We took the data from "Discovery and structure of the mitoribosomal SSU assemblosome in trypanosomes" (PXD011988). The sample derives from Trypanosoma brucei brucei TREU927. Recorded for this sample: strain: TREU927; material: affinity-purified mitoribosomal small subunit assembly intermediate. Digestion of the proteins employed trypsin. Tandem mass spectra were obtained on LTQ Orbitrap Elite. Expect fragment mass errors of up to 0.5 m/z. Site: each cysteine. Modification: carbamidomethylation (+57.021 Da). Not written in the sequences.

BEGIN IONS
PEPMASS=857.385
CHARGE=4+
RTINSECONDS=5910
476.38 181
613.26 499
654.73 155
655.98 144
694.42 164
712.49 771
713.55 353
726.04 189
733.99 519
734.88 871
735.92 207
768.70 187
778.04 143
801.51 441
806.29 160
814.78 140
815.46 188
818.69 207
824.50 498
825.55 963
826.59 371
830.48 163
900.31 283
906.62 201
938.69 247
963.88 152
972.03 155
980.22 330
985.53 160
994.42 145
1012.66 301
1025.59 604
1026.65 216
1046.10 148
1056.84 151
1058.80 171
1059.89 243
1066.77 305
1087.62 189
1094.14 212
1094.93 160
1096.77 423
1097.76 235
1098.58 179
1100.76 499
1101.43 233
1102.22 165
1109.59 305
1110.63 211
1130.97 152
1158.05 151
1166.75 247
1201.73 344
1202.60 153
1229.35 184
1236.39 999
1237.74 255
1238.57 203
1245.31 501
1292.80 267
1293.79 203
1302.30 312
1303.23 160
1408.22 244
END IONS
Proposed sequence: CACFATLQSEFDCPDFETLASLLVHTVEK, carrying a potassium ion in place of a proton (+37.956 Da) at an undetermined site 0.90
Observed mass: 3425.511 Da
Peak annotations: 825.55 -> y7, 712.49 -> y6, 1025.59 -> y9, 1245.31 -> b21^2, 613.26 -> y5, 1100.76 -> b18-18^2, 824.50 -> b7, 1096.77 -> y10, 826.59 -> y7 isotope, 713.55 -> y6 isotope, 1201.73 -> b20^2, 980.22 -> y17^2, 1302.30 -> y22^2, 1109.59 -> b18^2, 1012.66 -> y26^3, 900.31 -> y16^2, 1292.80 -> y12-18 or b22-18^2, 938.69 -> y8, 1097.76 -> y10 isotope, 1026.65 -> y9 isotope, 476.38 -> y4, 985.53 -> b16-18^2, 963.88 -> y25^3, 994.42 -> b16^2, 655.98 -> y12^2